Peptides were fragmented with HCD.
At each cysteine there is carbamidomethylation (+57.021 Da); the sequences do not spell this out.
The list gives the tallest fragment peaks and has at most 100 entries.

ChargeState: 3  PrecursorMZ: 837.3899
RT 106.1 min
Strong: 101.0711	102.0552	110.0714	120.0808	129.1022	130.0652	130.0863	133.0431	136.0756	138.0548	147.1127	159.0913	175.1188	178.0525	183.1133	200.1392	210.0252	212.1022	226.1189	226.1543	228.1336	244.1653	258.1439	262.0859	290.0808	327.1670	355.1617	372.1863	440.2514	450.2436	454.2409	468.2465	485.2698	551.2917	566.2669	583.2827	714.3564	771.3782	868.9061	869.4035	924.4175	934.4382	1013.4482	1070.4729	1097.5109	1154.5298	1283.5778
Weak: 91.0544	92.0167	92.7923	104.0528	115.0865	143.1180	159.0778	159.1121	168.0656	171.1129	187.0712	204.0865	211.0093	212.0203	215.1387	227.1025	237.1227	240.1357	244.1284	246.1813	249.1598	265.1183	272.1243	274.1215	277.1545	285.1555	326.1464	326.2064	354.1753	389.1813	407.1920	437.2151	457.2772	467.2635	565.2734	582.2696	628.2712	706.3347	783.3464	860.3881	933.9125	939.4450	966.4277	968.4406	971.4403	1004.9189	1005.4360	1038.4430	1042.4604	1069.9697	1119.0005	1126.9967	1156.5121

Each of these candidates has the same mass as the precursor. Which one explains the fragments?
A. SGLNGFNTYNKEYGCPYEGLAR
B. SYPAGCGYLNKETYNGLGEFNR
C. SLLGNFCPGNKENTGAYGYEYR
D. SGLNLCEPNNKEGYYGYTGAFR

Candidate D. Matching b and y ions: 6 for A, 4 for B, 4 for C and 17 for D.

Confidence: high, 90%
Fragment ions:
175.12,y1 +R
450.24,y4 +GAF
551.29,y5 +T
714.36,y6 +Y
771.38,y7 +G
934.44,y8 +Y
1097.51,y9 +Y
1154.53,y10 +G
1283.58,y11 +E
706.33,y12^2 +K
868.91,y15^2 +PNN
1013.45,y17^2 +CE
1069.97,y18^2 +L
1127.00,y19^2 +N
258.14,b3 +SGL
372.19,b4 +N
485.27,b5 +L
860.39,y15-17^2
924.42,y16-18^2
1004.92,y17-17^2
240.14,b3-18
354.18,b4-18
355.16,b4-17
467.26,b5-18
468.25,b5-17
628.27,b6-17
971.44,b17-18^2
457.28,a5
143.12,GL-28 internal
159.08,TG internal
171.11,GL internal
187.07,EG internal
200.14,LN-28 internal
212.10,PN internal
227.10,EP internal
228.13,LN internal
237.12,YT-28 internal
262.09,CE-28 internal
265.12,YT internal
274.12,LC internal
285.16,GLN internal
290.08,CE internal
326.15,PNN internal
454.24,PNNK internal
583.28,PNNKE internal
102.06,imm E
120.08,imm F
133.04,imm C(cam)
136.08,imm Y
869.40,y15^2+i
1070.47,y18^2+i